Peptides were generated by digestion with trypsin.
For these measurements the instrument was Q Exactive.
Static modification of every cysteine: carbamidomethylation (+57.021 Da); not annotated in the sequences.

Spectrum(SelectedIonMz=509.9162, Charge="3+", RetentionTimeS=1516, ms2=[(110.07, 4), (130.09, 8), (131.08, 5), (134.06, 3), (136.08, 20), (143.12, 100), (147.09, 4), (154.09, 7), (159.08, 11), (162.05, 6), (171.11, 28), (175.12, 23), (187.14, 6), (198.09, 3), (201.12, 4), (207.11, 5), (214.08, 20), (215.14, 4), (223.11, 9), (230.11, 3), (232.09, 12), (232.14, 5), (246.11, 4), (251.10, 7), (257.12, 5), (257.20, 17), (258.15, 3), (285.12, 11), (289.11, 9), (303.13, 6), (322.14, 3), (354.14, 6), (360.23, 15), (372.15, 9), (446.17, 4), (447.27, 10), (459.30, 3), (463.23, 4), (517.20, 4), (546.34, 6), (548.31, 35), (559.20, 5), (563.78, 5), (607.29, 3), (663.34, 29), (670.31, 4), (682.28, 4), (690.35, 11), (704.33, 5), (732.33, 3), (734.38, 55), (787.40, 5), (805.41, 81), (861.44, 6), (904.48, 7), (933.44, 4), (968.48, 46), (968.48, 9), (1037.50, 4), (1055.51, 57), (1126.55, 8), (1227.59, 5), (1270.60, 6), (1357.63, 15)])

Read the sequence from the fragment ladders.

With a charge of 3+, the precursor at m/z 509.9162 amounts to 1526.727 Da as a neutral molecule.

y ions, from the C-terminus, starting at water plus a proton (19.018):
y1 175.12: +156.10 = R
y3 360.23: +185.11 = maybe G + K; order not shown
y4 447.27: +87.04 = S
y5 548.31: +101.04 = T
y6 663.34: +115.03 = D
y7 734.38: +71.04 = A
y8 805.41: +71.03 = A
y9 968.48: +163.07 = Y
y10 1055.51: +87.03 = S
y11 1126.55: +71.04 = A
y13 1270.60: +144.05 = maybe G + S; order not shown
y14 1357.63: +87.03 = S
Between the last y ion and the whole peptide (MH+): 170.10 = maybe A + V, or G + L/I; order not shown

b series | from N-terminus | start H+ (1.007):
b2 171.11: +170.10 = maybe A + V, or G + L/I; order not shown
b3 258.15: +87.04 = S

These steps get as far as [gap 170.10]S[gap 144.05]ASYAADTS[gap 185.11]R, leaving the gaps open.

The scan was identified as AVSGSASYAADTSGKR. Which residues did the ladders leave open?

AV weighs 170.106, for the gap of 170.10.
GS weighs 144.053, for the gap of 144.05.
GK weighs 185.116, for the gap of 185.11.
Total: 1526.732 Da calculated, 1526.727 Da from the precursor.

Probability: 0.99
Matched peaks:
  175.12 y1
  360.23 y3
  447.27 y4
  548.31 y5
  663.34 y6
  734.38 y7
  805.41 y8
  968.48 y9
  1055.51 y10
  1126.55 y11
  563.78 y11++
  607.29 y12++
  1270.60 y13
  1357.63 y14
  171.11 b2
  258.15 b3
  787.40 y8-H2O
  1037.50 y10-H2O
  670.31 y14-H2O++
  143.12 a2
  131.08 int. SA-CO
  159.08 int. SA
  214.08 int. SGS-H2O
  223.11 int. SY-CO
  232.09 int. SGS
  246.11 int. SAS
  251.10 int. SY
  303.13 int. SGSA
  322.14 int. ASY
  136.08 Imm-Y